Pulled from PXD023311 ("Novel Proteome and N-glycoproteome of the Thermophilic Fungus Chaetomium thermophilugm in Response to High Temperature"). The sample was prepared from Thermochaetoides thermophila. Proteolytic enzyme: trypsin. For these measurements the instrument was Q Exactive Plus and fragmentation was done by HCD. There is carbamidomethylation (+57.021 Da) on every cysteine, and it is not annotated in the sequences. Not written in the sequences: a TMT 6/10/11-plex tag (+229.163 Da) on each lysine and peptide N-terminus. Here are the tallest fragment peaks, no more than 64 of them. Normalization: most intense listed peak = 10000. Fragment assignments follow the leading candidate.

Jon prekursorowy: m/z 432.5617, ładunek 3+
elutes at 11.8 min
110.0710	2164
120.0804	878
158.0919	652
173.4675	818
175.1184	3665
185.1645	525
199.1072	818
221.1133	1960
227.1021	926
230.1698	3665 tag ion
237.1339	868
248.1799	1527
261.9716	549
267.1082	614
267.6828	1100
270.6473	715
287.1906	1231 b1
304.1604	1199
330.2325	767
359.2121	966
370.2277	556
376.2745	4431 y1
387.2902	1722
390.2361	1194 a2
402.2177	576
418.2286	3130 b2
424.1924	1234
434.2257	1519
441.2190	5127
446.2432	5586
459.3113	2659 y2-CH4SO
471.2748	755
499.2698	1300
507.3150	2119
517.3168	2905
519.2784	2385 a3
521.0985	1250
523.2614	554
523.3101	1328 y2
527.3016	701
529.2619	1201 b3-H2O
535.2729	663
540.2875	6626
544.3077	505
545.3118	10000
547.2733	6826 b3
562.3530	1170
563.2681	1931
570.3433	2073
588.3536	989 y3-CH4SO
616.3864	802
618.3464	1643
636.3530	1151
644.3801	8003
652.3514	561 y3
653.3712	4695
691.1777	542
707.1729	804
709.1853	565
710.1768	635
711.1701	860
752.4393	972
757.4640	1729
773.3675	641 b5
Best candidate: GMEPEM(+15.99)K
Confidence: 75%
Next best: GM(+15.99)EPEMK 25%
These differ only in where the modification sits.